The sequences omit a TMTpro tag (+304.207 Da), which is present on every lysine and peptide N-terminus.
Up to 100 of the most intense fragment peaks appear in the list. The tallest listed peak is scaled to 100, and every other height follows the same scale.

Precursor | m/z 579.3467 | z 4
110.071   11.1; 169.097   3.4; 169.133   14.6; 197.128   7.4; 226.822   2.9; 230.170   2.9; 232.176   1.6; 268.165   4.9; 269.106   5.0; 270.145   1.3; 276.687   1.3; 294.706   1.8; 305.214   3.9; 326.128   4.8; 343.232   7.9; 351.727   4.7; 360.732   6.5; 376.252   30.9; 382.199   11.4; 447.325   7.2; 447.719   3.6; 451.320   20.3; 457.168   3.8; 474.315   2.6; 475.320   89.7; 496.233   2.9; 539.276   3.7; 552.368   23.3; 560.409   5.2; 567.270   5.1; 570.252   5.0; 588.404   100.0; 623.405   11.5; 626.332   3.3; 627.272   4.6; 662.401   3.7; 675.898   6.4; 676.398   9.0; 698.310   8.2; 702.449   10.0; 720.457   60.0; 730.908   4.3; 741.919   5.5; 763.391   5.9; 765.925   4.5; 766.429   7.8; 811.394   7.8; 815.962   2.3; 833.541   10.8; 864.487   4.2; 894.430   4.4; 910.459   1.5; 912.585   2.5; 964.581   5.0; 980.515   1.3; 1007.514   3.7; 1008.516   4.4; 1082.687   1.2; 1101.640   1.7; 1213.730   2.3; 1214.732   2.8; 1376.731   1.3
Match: AVIPVAGLGMHMLPATK
Probability correct: 99%
Close rivals: -
PTMs: only the fixed ones
Chemical formula: C93[13C]14H182N22[15N]4O25S2
Calculated mass: 2313.3562 Da
Mass error: +0.6 ppm
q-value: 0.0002
Measured neutral mass: 2313.358 Da
Fragment assignments:
110.07,immonium H
169.10,internal PA
169.13,internal PV-CO
197.13,internal PV
268.17,internal PVA
269.11,internal MH
270.15,internal PAT
276.69,y2^2+
305.21,tag ion
326.13,internal GMH
351.73,y4-H2O^2+
360.73,y4^2+
376.25,b1
447.33,a2
451.32,y1
457.17,internal GMHM
475.32,b2
552.37,y2
560.41,a3
588.40,b3
623.41,y3
675.90,b11^2+
676.40,b11^2+ 13C
702.45,y4-H2O
720.46,y4
765.93,y12^2+
766.43,y12^2+ 13C
833.54,y5
912.59,b7
964.58,y6
1082.69,b9
1101.64,y7
1213.73,b10
1214.73,b10 13C

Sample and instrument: The protease used was trypsin. The measurements were made on Orbitrap Fusion Lumos.